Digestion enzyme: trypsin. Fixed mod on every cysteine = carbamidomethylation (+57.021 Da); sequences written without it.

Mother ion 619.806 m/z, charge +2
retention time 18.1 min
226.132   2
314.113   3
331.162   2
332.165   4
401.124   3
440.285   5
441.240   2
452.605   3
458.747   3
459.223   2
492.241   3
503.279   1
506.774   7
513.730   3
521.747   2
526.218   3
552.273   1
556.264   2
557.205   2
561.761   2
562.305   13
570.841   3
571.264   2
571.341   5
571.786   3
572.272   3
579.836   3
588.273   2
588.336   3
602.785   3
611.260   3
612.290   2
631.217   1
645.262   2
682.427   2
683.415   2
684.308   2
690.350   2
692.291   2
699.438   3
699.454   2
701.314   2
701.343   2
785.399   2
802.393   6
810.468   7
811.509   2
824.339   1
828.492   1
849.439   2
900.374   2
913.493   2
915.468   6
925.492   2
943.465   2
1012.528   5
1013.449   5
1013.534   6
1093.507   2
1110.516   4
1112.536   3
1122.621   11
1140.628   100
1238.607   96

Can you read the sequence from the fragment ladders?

With a charge of 2+, the precursor at m/z 619.806 amounts to 1237.597 Da as a neutral molecule.

y ladder (C-terminus first), start = water + proton (19.018):
y(n) 314.113: +295.095 = an unread stretch
y(n) 557.205: +243.092 = a gap that fits D + Q, or E + N, or G + W (order open)
y(n) 900.374: +343.169 = an unread stretch
y(n) 1013.449: +113.075 = L/I
y(n) 1110.516: +97.067 = P
How far from the last y ion to MH+? 128.09 = K

With a proton (1.007) as the starting point, the b ladder from the N-terminus reads:
b(n) 440.285: +439.278 = an unread stretch
b(n) 682.427: +242.142 = a gap that fits E + L/I, or K + N (order open)
b(n) 810.468: +128.041 = Q
b(n) 925.492: +115.024 = D
From the last b ion to the whole peptide (MH+ - H2O): 295.10 = an unread stretch

Given the precursor mass, the b ion at 440.285 and the y ion at 900.374 break bonds that are 101.05 apart: T

Putting the steps together: KPLT(242.142 Da)QD(295.095 Da). This is not a full sequence. Read L as L or I.

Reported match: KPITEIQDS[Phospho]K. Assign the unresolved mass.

242.142: EI, 242.127 by calculation
295.095: S[Phospho]K, 295.093 by calculation
The whole peptide comes to 1237.596 Da, against 1237.597 measured.

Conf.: 0.99
Peak identities:
y2 314.113
y4 557.205
y7 900.374
y8 1013.449
y9 1110.516
b4 440.285
b6 682.427
b7 810.468
b8 925.492
y3-H3PO4 331.162
y4-H3PO4 459.223
y6-H3PO4 701.343
y7-H3PO4 802.393
y8-H3PO4 915.468
y9-H3PO4 1012.528
y9-H3PO4++ 506.774
precursor 1238.607